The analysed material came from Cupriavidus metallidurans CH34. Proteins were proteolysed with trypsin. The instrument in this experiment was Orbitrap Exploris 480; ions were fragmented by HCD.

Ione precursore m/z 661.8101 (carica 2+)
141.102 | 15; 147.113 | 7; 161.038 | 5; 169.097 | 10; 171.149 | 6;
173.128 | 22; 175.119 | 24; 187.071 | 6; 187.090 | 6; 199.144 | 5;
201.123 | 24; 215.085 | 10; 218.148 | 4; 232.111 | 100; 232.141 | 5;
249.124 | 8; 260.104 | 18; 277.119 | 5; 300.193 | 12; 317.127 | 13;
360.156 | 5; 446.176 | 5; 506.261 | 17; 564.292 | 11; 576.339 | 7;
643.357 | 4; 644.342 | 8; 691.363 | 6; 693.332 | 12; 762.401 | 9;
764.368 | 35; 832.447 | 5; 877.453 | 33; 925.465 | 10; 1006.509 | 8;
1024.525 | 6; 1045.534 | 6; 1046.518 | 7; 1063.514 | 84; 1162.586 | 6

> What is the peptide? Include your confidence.
1) C[+57.0215]VGELAENQFR, near certain, 99%

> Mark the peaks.
175.119 y1
187.071 internal GE
232.111 a2
260.104 b2
317.127 b3
446.176 b4
564.292 y4
693.332 y5
764.368 y6
877.453 y7
1063.514 y9
1162.586 y10

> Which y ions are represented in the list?
y1, y4, y5, y6, y7, y9 and y10.

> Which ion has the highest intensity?
The peak at m/z 232.111 is assigned to a2, which represents the first 2 residues (CV), charge 1+, minus CO.